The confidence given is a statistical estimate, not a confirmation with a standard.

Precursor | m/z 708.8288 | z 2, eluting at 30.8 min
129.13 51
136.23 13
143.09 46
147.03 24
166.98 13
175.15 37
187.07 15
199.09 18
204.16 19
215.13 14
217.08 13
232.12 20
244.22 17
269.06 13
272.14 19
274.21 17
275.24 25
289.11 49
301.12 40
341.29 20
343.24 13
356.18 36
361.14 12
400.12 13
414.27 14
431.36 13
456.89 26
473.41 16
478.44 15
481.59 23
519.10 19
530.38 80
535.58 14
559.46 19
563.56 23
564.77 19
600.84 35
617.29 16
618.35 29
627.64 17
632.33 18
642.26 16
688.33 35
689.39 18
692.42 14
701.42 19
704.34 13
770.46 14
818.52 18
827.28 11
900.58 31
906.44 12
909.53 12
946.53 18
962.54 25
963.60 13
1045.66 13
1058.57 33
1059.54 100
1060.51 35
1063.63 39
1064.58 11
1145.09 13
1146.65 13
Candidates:
1. AAESPGSEAGAQWR (99%)
Mass error: +0.1 ppm
Explained intensity: 17%
Backbone bonds with an ion: 7 of 13
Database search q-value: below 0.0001
Marked peaks: 175.15 [y1]; 361.14 [y2]; 617.29 [y5]; 688.33 [y6]; 1058.57 [y10]; 143.09 [b2]; 272.14 [b3]; 343.24 [y2-H2O]; 244.22 [a3]; 689.39 [y6 isotope]

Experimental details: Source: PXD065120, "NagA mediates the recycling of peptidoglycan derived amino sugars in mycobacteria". Species: Mycolicibacterium smegmatis. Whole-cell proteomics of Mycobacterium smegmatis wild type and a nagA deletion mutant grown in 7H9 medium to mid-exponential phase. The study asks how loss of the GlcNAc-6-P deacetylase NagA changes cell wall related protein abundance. Sample conditions: material: whole cells; medium: Middlebrook 7H9; time: mid-exponential phase (OD600 0.8); genotype: wild type. The sample was digested using trypsin. MS used: Orbitrap Fusion. Fragments were measured at unit resolution, so match them within 0.5 m/z.